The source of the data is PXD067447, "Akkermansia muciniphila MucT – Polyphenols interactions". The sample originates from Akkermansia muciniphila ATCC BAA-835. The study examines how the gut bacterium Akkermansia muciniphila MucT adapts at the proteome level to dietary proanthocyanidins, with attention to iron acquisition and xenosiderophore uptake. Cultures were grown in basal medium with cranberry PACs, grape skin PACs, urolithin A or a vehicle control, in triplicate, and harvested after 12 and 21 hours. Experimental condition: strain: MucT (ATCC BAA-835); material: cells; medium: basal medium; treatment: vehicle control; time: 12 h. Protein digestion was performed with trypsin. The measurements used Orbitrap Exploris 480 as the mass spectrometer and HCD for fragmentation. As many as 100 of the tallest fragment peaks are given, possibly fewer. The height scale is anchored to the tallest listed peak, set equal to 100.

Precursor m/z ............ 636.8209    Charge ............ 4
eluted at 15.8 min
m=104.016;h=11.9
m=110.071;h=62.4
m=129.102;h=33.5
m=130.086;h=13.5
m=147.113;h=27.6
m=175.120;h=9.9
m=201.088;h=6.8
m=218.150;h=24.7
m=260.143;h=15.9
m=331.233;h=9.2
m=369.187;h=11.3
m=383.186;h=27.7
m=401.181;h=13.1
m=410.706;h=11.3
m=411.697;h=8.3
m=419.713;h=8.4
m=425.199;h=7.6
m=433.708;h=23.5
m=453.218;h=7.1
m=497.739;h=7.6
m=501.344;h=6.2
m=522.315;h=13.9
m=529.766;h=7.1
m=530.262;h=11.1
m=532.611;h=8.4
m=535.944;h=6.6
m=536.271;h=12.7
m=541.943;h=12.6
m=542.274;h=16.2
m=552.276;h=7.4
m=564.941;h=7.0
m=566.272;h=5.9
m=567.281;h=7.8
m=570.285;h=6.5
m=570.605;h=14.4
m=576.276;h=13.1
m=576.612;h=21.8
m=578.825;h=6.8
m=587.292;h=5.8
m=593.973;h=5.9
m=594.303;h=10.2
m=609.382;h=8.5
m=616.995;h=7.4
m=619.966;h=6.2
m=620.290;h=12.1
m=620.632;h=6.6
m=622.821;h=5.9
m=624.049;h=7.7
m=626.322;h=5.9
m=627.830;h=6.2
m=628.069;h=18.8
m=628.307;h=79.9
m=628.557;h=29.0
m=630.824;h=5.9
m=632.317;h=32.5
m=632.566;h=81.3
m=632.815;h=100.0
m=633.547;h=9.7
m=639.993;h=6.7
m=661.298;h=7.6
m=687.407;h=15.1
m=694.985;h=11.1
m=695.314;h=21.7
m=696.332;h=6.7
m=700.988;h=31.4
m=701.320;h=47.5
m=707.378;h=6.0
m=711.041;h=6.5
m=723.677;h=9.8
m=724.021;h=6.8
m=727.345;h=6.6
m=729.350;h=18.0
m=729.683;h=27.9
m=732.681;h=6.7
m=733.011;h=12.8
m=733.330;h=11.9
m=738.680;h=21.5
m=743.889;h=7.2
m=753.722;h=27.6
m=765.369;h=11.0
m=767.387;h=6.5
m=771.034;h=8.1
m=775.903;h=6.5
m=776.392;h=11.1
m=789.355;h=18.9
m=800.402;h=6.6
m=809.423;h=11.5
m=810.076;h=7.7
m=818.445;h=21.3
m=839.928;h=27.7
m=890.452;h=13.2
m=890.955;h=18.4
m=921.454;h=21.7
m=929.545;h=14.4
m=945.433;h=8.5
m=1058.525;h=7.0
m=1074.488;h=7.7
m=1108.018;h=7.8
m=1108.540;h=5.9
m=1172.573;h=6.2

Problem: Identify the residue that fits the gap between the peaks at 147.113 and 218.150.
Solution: The spacing comes out at 71.037. That corresponds to alanine (A), residue mass 71.037.

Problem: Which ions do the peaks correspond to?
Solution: 147.113 y(1), 218.150 y(2), 331.233 y(3), 501.344 y(5), 687.407 y(7), 818.445 y(8), 921.454 y(9), 1058.525 y(10), 529.766 y(10)^2, 1172.573 y(11), 707.378 y(13)^2, 775.903 y(14)^2, 839.928 y(16)^2, 890.452 y(17)^2, 593.973 y(17)^3, 753.722 y(21)^3, 401.181 b(3), 628.307 b(5), 765.369 b(6), 383.186 b(6)^2, 433.708 b(7)^2, 497.739 b(9)^2, 566.272 b(10)^2, 743.889 b(13)^2, 541.943 b(14)^3, 576.276 b(15)^3, 619.966 b(16)^3, 700.988 b(19)^3, 738.680 b(20)^3, 129.102 y(1)-18, 130.086 y(1)-17, 767.387 y(14)-17^2, 425.199 b(7)-17^2, 453.218 b(8)-18^2, 632.317 p-18^4, 632.566 p-17^4, 110.071 imm(H), 542.274 b(14)^3 M+1, 576.612 b(15)^3 M+1, 594.303 y(17)^3 M+1, 632.815 p-17^4 M+1, 701.320 b(19)^3 M+1, 890.955 y(17)^2 M+1

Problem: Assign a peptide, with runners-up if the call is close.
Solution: REDLNHTGAHKLNHCMGEGLLAK [99%]

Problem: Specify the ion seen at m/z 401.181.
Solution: Assignment for m/z 401.181: b(3), i.e. the first 3 residues (RED), charge 1+.

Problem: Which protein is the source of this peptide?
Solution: Tryptophan synthase beta chain (trpB, B2UM74), residues 86 to 108.